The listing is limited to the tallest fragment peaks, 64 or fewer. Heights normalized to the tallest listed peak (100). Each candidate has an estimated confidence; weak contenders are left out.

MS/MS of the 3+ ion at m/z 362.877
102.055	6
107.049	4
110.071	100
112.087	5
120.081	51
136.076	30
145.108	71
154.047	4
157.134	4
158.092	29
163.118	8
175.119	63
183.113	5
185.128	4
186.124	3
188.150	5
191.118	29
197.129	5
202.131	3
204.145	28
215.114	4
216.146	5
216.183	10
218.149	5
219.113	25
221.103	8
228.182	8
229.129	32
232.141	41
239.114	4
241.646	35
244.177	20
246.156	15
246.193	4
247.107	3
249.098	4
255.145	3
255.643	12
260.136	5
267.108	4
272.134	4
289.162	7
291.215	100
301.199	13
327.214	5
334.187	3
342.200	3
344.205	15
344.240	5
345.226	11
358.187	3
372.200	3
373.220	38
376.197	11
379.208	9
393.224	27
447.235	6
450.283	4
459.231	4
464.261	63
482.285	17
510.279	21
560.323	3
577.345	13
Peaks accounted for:
  175.119 y1
  246.156 y2
  393.224 y3
  464.261 y4
  577.345 y5
  244.177 b1
  373.220 b2
  510.279 b3
  255.643 b3^2+
  158.092 y1-NH3
  229.129 y2-NH3
  376.197 y3-NH3
  447.235 y4-NH3
  560.323 y5-NH3
  216.183 a1
  345.226 a2
  482.285 a3
  157.134 int. LA-CO
  185.128 int. LA
  191.118 int. AF-CO
  219.113 int. AF
  239.114 int. EH-CO
  249.098 int. EH-H2O
  267.108 int. EH
  102.055 imm. E
  110.071 imm. H
  112.087 imm. R-NH3
  120.081 imm. F
  145.108 cleaved tag
Rank 1: [+144.1021]-VEHLAFAR - near certain
Modifications: an iTRAQ 4-plex tag on the N-terminus | Chemical formula: C47[13C]3H79N14[15N]O12 | Calculated mass: 1085.6104 Da | Bonds covered: 7 of 7 | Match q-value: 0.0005 | Observed mass: 1085.609 Da | Stretches of unproven order: none

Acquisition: The origin of the sample is Mus musculus. Experimental condition: material: sperm; itraq mix: Cmtm4 knockout and wild type. Digested with trypsin. The instrument was Q Exactive.